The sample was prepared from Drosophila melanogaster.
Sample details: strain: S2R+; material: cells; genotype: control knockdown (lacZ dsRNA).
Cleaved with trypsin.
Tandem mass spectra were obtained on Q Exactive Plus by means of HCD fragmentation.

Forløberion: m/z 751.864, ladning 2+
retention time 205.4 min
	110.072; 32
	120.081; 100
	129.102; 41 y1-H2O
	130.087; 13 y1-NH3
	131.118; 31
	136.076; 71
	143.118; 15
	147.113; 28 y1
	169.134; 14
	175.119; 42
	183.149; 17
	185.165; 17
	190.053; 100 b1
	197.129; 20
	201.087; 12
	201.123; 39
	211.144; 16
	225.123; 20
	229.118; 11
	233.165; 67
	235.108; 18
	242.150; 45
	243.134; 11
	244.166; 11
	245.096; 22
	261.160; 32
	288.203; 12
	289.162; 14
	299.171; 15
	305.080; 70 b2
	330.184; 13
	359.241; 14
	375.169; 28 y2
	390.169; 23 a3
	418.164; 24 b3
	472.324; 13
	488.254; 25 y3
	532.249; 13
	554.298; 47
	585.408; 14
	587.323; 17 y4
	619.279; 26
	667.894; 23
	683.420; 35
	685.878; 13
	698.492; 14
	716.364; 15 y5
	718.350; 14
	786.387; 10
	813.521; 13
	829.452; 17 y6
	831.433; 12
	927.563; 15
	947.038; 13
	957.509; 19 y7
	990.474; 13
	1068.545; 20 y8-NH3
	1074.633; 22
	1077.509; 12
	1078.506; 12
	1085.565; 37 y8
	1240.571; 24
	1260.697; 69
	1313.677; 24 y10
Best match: (+42.01)-M(+15.99)DIQQLEVLC(+125.05)K
ID confidence: high
Other contenders: none found
Theoretical neutral mass: 1501.7157 Da
Matched intensity: 30%
Bonds covered: 10 of 10
Protein's organism: Drosophila melanogaster
Order not fixed by the main ion series: none